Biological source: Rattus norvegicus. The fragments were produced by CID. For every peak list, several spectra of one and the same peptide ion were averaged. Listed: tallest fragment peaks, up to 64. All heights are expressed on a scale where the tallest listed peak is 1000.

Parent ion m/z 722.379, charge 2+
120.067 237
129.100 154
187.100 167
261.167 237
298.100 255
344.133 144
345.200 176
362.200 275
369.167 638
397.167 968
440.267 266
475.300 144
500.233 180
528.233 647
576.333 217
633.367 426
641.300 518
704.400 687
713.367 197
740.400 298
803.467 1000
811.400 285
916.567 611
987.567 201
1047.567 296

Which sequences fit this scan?
Q(pyro)ADVMIVAGTLTNK (0.99)

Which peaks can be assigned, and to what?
{"803.467": "y8", "397.167": "b4", "704.400": "y7", "528.233": "b5", "916.567": "y9", "641.300": "b6", "633.367": "y6", "1047.567": "y10", "811.400": "b8", "362.200": "y3", "298.100": "b3", "261.167": "y2", "576.333": "y5", "713.367": "precursor-H2O^2", "129.100": "y1-H2O", "475.300": "y4"}